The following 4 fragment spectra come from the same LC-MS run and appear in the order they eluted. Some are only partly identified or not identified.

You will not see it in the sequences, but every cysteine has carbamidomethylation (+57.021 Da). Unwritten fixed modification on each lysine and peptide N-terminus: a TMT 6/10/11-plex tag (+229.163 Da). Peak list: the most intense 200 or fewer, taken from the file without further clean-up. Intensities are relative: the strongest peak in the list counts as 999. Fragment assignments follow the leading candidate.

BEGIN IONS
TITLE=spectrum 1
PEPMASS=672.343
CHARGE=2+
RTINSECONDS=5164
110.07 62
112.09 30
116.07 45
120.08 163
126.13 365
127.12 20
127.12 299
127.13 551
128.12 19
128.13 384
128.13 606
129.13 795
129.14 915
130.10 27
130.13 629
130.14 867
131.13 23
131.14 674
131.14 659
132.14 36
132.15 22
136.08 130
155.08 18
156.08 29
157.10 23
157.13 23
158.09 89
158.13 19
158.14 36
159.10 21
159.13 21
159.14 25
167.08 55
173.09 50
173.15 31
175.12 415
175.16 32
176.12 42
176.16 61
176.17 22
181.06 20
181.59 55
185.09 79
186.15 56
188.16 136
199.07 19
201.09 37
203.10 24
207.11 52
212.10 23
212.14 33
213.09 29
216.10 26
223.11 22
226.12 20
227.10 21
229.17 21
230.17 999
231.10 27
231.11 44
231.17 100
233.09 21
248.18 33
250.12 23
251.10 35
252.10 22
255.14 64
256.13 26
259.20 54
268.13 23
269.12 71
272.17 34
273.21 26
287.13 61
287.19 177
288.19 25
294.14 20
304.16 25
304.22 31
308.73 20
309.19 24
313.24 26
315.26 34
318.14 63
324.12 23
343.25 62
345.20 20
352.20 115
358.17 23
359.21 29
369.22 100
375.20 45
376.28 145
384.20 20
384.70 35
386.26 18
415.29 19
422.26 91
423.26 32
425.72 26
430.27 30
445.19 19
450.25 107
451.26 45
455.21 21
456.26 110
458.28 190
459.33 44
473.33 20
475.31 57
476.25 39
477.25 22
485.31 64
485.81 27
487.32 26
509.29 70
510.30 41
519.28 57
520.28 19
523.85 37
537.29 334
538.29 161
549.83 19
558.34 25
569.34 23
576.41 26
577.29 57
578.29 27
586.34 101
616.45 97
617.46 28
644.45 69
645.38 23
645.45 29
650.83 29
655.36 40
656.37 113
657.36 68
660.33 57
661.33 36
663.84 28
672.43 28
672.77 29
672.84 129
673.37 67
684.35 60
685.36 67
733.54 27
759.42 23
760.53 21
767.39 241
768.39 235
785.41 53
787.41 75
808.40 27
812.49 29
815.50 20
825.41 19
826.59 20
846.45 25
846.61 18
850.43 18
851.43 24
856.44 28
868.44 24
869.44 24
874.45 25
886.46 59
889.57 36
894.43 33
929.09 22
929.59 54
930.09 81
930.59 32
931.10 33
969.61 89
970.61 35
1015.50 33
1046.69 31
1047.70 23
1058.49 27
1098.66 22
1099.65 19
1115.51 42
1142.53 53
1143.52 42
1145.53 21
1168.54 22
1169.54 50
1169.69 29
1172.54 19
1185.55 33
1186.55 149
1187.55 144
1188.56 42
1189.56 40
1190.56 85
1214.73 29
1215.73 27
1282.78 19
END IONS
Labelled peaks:
m/z 112.09: imm R-NH3
m/z 120.08: imm F
m/z 126.13: reporter
m/z 127.12: reporter
m/z 127.12: reporter
m/z 127.13: reporter
m/z 128.12: reporter
m/z 128.13: reporter
m/z 128.13: reporter
m/z 129.13: reporter
m/z 129.14: reporter
m/z 130.13: reporter
m/z 130.14: reporter
m/z 131.13: reporter
m/z 131.14: reporter
m/z 131.14: reporter
m/z 132.14: reporter iso1
m/z 132.15: reporter iso1
m/z 136.08: imm Y
m/z 158.09: y1-NH3
m/z 159.10: y1-NH3 iso1
m/z 175.12: y1
m/z 176.12: y1 iso1
m/z 230.17: whole tag
m/z 231.17: whole tag iso1
m/z 259.20: a1
m/z 287.13: y2-NH3
m/z 287.19: b1
m/z 288.19: b1 iso1
m/z 304.16: y2
m/z 318.14: internal-SFT[Dehydrated]
m/z 358.17: y3-NH3
m/z 375.20: y3
m/z 422.26: a2
m/z 423.26: a2 iso1
m/z 450.25: b2
m/z 451.26: b2 iso1
m/z 476.25: y4
m/z 477.25: y4 iso1
m/z 509.29: a3
m/z 510.30: a3 iso1
m/z 519.28: b3-H2O
m/z 520.28: b3-H2O iso1
m/z 537.29: b3
m/z 538.29: b3 iso1
m/z 577.29: y5
m/z 578.29: y5 iso1
m/z 660.33: y6
m/z 661.33: y6 iso1
m/z 684.35: b4
m/z 767.39: b5
m/z 768.39: b5 iso1
m/z 850.43: b6-H2O
m/z 868.44: b6
m/z 869.44: b6 iso1
m/z 894.43: y8
Hits:
- GYSFT[Dehydrated]TTAER (80%)
- GYSFTT[Dehydrated]TAER (5%)
Too few site-determining ions to place the modification firmly.

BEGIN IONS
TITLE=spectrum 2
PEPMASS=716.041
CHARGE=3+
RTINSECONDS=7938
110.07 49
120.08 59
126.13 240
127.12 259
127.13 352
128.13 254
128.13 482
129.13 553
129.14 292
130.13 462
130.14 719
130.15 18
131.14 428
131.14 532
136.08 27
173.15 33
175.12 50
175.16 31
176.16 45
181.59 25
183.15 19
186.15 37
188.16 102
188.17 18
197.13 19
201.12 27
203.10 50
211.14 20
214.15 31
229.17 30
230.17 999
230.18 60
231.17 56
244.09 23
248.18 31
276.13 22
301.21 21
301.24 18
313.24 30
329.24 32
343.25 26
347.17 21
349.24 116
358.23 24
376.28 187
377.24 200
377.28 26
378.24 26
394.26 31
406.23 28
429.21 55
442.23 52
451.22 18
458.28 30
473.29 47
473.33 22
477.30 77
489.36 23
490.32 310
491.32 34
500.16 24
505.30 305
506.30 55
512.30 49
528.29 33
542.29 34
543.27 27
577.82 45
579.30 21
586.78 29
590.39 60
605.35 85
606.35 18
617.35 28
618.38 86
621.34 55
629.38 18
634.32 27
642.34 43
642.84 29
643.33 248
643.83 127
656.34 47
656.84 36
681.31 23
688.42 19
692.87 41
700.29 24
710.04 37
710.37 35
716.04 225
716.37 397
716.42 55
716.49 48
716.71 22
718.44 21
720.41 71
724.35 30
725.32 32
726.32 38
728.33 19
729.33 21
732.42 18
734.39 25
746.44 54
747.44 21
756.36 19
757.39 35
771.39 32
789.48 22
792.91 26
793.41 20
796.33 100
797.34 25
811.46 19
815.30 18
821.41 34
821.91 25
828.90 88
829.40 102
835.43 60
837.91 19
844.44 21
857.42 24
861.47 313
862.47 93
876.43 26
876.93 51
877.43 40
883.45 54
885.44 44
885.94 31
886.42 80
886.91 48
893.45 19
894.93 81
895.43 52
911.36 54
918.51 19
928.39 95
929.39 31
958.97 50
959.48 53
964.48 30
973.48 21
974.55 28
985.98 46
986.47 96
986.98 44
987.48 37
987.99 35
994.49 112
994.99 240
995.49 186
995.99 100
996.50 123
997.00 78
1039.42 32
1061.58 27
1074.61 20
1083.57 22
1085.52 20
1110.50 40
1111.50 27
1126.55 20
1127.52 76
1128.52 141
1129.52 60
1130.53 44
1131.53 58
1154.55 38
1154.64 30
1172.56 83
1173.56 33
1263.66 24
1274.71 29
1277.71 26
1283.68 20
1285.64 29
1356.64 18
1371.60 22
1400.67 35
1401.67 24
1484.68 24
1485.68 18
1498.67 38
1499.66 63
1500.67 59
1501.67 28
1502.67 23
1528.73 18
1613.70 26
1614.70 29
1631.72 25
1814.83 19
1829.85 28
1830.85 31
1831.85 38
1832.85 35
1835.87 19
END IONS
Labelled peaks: nothing assigned
Hits: no peptide assigned

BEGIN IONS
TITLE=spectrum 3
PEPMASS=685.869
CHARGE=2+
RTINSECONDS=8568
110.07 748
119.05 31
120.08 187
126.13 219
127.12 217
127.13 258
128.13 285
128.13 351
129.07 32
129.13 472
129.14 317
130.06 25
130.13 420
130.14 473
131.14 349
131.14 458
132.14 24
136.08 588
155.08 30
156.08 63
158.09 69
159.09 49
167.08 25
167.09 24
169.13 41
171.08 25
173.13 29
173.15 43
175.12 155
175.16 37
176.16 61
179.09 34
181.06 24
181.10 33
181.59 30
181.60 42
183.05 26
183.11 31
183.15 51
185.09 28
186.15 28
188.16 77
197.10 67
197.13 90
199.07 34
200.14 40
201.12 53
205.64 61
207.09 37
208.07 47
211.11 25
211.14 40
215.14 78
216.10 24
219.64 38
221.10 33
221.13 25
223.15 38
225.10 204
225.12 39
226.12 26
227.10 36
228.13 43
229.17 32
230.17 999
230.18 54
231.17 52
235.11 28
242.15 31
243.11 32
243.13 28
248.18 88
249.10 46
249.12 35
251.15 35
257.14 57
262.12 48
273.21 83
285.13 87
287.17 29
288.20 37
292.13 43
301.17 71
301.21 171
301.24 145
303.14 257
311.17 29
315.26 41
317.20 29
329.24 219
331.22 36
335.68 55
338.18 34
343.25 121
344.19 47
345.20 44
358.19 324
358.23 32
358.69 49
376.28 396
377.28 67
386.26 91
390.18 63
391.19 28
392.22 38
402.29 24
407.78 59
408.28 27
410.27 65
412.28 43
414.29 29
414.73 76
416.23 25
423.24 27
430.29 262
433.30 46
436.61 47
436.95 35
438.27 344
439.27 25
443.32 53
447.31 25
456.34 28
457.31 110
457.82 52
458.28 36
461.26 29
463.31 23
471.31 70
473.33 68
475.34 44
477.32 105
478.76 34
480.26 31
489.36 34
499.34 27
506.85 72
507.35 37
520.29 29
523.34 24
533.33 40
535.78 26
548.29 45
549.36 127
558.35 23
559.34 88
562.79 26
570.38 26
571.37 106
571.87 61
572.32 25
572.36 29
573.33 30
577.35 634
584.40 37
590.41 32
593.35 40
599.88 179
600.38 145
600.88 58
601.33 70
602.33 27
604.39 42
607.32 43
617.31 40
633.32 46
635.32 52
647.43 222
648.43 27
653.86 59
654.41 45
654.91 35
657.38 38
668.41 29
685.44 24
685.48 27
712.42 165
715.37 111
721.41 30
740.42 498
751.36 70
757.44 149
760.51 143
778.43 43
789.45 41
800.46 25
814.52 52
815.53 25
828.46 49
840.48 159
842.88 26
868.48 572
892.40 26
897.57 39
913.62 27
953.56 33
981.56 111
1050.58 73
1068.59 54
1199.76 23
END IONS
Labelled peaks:
m/z 110.07: imm H
m/z 120.08: imm F
m/z 126.13: reporter
m/z 127.12: reporter
m/z 127.13: reporter
m/z 128.13: reporter
m/z 128.13: reporter
m/z 129.13: reporter
m/z 129.14: reporter
m/z 130.13: reporter
m/z 130.14: reporter
m/z 131.14: reporter
m/z 131.14: reporter
m/z 132.14: reporter iso1
m/z 136.08: imm Y
m/z 230.17: whole tag
m/z 231.17: whole tag iso1
m/z 285.13: y2-H2O
m/z 301.24: a1
m/z 303.14: y2
m/z 329.24: b1
m/z 338.18: internal-LSH
m/z 390.18: y3
m/z 402.29: a2
m/z 412.28: b2-H2O
m/z 430.29: b2
m/z 549.36: a3
m/z 559.34: b3-H2O
m/z 577.35: b3
m/z 712.42: a4
m/z 740.42: b4
m/z 840.48: a5
m/z 868.48: b5
m/z 953.56: a6
m/z 981.56: b6
m/z 1050.58: b7-H2O
m/z 1068.59: b7
Hits:
- VTFYQLSHF (99%)

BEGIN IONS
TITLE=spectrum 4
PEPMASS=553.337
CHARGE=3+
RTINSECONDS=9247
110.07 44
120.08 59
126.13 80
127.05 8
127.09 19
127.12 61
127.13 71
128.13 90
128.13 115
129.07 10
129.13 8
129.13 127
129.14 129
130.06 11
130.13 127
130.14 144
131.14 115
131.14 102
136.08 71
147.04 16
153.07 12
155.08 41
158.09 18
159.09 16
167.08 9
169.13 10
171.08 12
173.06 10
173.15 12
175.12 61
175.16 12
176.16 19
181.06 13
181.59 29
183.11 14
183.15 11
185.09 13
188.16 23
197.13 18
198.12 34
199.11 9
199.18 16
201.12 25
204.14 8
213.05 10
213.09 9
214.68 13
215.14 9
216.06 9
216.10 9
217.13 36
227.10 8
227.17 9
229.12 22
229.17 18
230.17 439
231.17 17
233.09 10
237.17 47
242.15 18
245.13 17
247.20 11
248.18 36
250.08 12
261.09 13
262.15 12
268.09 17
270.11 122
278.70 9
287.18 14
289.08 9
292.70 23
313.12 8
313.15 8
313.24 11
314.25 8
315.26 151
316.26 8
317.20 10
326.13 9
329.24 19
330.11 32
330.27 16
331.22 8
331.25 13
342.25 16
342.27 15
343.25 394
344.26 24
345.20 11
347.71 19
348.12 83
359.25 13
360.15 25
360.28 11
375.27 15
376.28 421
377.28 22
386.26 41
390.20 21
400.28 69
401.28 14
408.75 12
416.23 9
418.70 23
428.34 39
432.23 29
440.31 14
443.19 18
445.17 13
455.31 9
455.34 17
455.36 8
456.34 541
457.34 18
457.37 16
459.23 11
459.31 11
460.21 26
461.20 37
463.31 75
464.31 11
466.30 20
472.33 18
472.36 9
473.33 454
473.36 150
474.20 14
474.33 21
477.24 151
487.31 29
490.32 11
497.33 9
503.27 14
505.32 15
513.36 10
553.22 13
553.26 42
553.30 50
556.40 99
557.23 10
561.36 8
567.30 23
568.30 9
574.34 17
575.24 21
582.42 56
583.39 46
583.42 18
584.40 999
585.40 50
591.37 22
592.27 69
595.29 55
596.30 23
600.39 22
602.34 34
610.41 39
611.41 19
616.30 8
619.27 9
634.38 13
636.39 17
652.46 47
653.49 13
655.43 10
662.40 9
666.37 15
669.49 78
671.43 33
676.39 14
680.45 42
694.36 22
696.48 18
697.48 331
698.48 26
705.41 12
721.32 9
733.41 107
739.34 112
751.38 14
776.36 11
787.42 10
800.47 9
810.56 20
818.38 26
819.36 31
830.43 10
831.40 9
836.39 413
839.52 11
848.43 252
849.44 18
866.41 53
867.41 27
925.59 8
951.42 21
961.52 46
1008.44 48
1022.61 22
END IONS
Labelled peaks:
m/z 126.13: reporter
m/z 127.12: reporter
m/z 127.13: reporter
m/z 128.13: reporter
m/z 128.13: reporter
m/z 129.13: reporter
m/z 129.13: reporter
m/z 129.14: reporter
m/z 130.13: reporter
m/z 130.14: reporter
m/z 131.14: reporter
m/z 131.14: reporter
m/z 136.08: imm Y
m/z 199.18: internal-LL-CO
m/z 201.12: internal-LD-CO
m/z 213.05: internal-DD[Dehydrated]
m/z 227.17: internal-LL
m/z 229.12: internal-LD
m/z 230.17: whole tag
m/z 231.17: whole tag iso1
m/z 233.09: internal-D[Dehydrated]Y-CO
m/z 237.17: y2 2+
m/z 242.15: internal-IQ
m/z 261.09: internal-D[Dehydrated]Y
m/z 315.26: a1
m/z 316.26: a1 iso1
m/z 326.13: internal-LDD[Dehydrated]
m/z 343.25: b1
m/z 344.26: b1 iso1
m/z 359.25: y1-NH3
m/z 376.28: y1
m/z 377.28: y1 iso1
m/z 428.34: a2
m/z 455.31: y2-H2O
m/z 456.34: b2
m/z 457.34: b2 iso1
m/z 473.33: y2
m/z 474.33: y2 iso1
m/z 556.40: a3
m/z 584.40: b3
m/z 585.40: b3 iso1
m/z 636.39: y3
m/z 669.49: a4
m/z 680.45: b4-NH3
m/z 697.48: b4
m/z 698.48: b4 iso1
m/z 733.41: y4
m/z 810.56: b5
m/z 830.43: y5-H2O
m/z 831.40: y5-NH3
m/z 848.43: y5
m/z 849.44: y5 iso1
m/z 925.59: b6
m/z 961.52: y6
m/z 1022.61: b7
Hits:
- IIQLLDD[Dehydrated]YPK (80%)
- IIQLLD[Dehydrated]DYPK (5%)
Too few site-determining ions to place the modification firmly.

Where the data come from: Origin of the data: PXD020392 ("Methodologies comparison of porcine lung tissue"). The origin of the sample is Sus scrofa domesticus. Conditions of this sample: material: lung tissue; tmt mix: control and hydrogen sulfide inhalation lung samples; fraction: fraction 4. The protein sample was treated with trypsin for digestion. Spectra from Orbitrap Fusion Lumos, fragmentation method HCD.